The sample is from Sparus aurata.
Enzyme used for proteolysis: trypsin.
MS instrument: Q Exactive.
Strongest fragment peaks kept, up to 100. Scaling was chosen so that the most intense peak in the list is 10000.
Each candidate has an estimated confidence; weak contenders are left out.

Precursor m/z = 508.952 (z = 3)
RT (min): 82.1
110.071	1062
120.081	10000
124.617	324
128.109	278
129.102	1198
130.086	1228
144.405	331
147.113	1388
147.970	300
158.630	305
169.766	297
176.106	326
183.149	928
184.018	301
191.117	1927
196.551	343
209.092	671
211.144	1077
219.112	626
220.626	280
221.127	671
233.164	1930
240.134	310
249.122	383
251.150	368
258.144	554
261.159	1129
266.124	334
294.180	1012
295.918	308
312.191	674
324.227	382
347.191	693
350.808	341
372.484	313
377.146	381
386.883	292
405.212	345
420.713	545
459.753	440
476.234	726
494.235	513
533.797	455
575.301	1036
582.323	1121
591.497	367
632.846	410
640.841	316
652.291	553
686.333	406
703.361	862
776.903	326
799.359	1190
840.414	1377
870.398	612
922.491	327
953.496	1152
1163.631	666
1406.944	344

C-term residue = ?
Lysine, K.

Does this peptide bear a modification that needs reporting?
None to report.

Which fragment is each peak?
y1 +K	147.113
y3 +AE	347.191
y4 +E	476.234
y5 +V	575.301
y6 +Q	703.361
y7 +H	840.414
y7^2+	420.713
y8 +L	953.496
y9^2+ +L	533.797
y10 +P	1163.631
y10^2+	582.323
y11^2+ +T	632.846
b2 +IF	261.159
y1-H2O	129.102
y1-NH3	130.086
y2-H2O	258.144
y6-NH3	686.333
a2	233.164
int. PL-CO	183.149
int. PL	211.144
int. FT-CO	221.127
int. FT	249.122
int. LH	251.150
int. HQ	266.124
int. TPL-H2O	294.180
int. TPL	312.191
int. PLL	324.227
int. HQVE	494.235
immonium H	110.071
immonium F	120.081

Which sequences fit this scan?
1. IFTPLLHQVEAEK - very high